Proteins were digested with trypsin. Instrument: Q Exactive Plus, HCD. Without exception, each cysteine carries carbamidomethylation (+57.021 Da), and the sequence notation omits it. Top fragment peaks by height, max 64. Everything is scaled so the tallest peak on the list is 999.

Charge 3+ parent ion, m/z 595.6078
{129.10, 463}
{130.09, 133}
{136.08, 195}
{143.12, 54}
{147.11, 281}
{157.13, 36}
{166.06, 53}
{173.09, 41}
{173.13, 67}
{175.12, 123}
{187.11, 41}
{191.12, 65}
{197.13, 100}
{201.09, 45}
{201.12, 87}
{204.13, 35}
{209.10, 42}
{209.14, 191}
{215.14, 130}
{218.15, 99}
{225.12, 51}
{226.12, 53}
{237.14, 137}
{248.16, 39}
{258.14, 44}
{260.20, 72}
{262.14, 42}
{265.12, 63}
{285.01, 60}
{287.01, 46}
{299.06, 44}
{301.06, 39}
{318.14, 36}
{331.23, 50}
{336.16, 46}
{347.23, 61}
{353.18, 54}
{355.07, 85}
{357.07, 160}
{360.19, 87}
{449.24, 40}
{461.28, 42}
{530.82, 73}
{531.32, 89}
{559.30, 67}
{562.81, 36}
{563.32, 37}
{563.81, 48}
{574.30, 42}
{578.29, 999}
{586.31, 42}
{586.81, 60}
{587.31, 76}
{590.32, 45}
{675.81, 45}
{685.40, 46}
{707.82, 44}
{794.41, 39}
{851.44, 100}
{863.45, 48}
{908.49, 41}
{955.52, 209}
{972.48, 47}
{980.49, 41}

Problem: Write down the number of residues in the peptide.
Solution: Peptide length = 16 residues.

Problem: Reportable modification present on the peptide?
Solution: The answer is yes: oxidation on M5.

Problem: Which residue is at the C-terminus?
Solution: The residue is lysine (K).

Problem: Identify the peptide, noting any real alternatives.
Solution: ELQAM(ox)ESEGGFEGRTK (confidence 99%)

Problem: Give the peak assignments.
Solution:
y1-H2O 129.10
y1-NH3 130.09
y1 147.11
a2 215.14
b2-H2O 225.12
y2 248.16
b3-H2O 353.18
y6-H2O^2 360.19
y4 461.28
y5 590.32
y13-CH4SO^2 675.81
y13^2 707.82
y7 794.41
y8 851.44
y9 980.49

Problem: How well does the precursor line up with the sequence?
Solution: The calculated m/z is 595.6088, so the error is -1.7 ppm.

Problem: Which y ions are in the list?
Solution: y1, y2, y4, y5, y7, y8, y9 and y13.

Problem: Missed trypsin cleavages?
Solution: Cleavage did not occur after R14; the total is 1.